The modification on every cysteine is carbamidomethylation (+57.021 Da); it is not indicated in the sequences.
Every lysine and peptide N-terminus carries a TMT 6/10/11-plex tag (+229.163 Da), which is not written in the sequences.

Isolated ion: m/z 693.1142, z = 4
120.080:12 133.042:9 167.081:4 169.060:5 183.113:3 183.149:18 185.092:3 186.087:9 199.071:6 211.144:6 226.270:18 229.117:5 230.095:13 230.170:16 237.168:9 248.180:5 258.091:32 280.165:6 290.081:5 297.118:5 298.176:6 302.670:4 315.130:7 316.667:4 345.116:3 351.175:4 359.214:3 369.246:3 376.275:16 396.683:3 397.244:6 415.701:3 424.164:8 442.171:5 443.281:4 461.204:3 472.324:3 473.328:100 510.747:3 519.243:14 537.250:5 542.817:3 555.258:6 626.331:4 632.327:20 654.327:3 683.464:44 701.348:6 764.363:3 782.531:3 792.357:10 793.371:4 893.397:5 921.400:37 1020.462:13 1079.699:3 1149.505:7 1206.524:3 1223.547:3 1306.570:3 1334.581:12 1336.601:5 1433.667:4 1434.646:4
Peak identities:
376.275  y1
473.328  y2
237.168  y2(2+)
683.464  y4
782.531  y5
1079.699  y8
359.214  b1
519.243  b2
632.327  b3
792.357  b4
921.400  b5
1020.462  b6
1149.505  b7
1206.524  b8
1334.581  b9
1433.667  b10
764.363  a4
167.081  int. PS-18
183.149  int. PL-28
185.092  int. PS
186.087  int. GQ
211.144  int. PL
229.117  int. EV
230.095  int. PC-28
258.091  int. PC
280.165  int. PSL-18
290.081  int. CE
297.118  int. EGQ-18
298.176  int. PSL
315.130  int. EGQ
397.244  int. PSLV
442.171  int. PCPS
555.258  int. PCPSL
654.327  int. PCPSLV
133.042  imm C(cam)
230.170  whole tag
ID: ECICEVEGQVPCPSLVPLPK (prob. 99%)
PTMs: only the fixed ones | Calculated monoisotopic mass: 2768.4317 Da | Precursor error: -1.4 ppm | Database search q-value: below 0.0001 | Precursor neutral mass: 2768.428 Da

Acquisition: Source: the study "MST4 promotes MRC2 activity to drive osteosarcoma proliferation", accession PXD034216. The sample material stems from Homo sapiens. Sample details: strain: SaOS-2; material: osteosarcoma cells; tmt mix: MST4 overexpression and empty vector control, three replicates each. Proteolysis was carried out with trypsin. Instrument: Orbitrap Fusion (fragmentation by HCD).